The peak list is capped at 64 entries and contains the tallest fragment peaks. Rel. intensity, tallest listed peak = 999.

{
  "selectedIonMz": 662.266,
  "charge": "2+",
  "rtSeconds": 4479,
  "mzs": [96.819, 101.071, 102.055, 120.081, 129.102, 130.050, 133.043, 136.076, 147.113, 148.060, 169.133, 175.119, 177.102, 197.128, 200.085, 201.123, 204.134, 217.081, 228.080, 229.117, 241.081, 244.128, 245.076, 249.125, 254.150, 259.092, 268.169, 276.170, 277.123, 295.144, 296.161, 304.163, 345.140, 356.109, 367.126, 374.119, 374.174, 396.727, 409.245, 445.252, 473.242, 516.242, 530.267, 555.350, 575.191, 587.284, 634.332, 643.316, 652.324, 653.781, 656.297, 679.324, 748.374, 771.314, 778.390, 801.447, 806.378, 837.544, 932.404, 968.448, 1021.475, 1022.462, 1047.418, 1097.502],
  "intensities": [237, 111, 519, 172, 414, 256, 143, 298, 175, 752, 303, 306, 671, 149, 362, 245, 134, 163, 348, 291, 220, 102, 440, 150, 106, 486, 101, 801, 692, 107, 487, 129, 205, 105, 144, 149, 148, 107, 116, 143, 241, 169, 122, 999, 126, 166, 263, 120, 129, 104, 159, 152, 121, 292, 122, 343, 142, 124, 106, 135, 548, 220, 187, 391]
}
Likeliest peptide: LM[Dioxidation]PVGGSEEDEE
Reliability: 0.90
Modified residues: dioxidation on M2 | Calculated monoisotopic mass: 1322.5184 Da | Intensity explained: 25% | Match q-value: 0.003 | Observed mass: 1322.517 Da | Stretches of unproven order: L1-M2, S7-E9
Peak identities: 148.06 y1 +E, 277.12 b2 +LM[Dioxidation], 374.17 b3 +P, 473.24 b4 +V, 530.27 b5 +G, 587.28 b6 +G, 932.40 b9 +SEE, 1047.42 b10 +D, 130.05 y1-H2O, 259.09 y2-H2O, 374.12 y3-H2O, 249.13 a2, 254.15 int. PVG, 102.06 immonium E

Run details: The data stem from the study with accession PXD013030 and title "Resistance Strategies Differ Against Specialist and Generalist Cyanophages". Conditions of this sample: organism: Synechococcus; treatment: cyanophage infection. Digested with trypsin. MS instrument: Q Exactive | fragmentation: HCD.